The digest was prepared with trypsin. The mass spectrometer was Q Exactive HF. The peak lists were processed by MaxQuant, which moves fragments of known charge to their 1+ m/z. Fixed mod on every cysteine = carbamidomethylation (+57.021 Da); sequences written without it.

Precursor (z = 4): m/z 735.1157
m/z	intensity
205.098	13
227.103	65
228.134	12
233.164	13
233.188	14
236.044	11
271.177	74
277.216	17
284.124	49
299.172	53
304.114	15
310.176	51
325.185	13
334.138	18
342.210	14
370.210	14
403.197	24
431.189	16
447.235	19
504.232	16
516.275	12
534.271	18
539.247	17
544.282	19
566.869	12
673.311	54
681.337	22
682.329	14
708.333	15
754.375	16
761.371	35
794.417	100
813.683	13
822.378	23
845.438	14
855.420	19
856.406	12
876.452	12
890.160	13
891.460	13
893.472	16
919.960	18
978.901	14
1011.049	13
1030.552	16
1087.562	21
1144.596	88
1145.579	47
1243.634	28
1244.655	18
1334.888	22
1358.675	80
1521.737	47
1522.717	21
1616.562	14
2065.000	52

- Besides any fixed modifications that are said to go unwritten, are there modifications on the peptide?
  Negative.

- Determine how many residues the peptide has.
  Length: 28 residues.

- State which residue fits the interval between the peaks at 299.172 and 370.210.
  Gap of 71.038 observed, consistent with residue mass 71.037 for alanine (A).

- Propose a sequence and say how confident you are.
  - AGGLASTDVTPEGFLYDVGGHVIFSHYK: confident

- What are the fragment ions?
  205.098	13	internal GF
227.103	65	internal PE
228.134	12	internal GGL
233.164	13	?
233.188	14	?
236.044	11	?
271.177	74	a4
277.216	17	?
284.124	49	internal PEG
299.172	53	b4
304.114	15	internal STD
310.176	51	y2
325.185	13	?
334.138	18	internal EGF
342.210	14	a5
370.210	14	b5
403.197	24	?
431.189	16	internal PEGF
447.235	19	y3
504.232	16	?
516.275	12	?
534.271	18	y4
539.247	17	internal FLYD
544.282	19	y9++
566.869	12	?
673.311	54	b8
681.337	22	y5
682.329	14	?
708.333	15	?
754.375	16	b9-H2O
761.371	35	y13++
794.417	100	y6
813.683	13	?
822.378	23	?
845.438	14	?
855.420	19	b10-H2O
856.406	12	?
876.452	12	y7-NH3
890.160	13	?
891.460	13	y15++
893.472	16	y7
919.960	18	y16++
978.901	14	?
1011.049	13	?
1030.552	16	y8
1087.562	21	y9
1144.596	88	y10
1145.579	47	?
1243.634	28	y11
1244.655	18	?
1334.888	22	?
1358.675	80	y12
1521.737	47	y13
1522.717	21	?
1616.562	14	?
2065.000	52	y18

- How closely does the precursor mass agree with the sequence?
  The calculated m/z equals 735.1159; accordingly, the error equals -0.3 ppm.

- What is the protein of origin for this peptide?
  Amine oxidase domain-containing protein (BJF96_g5050, A0A2J8ECS8), residues 41 to 68.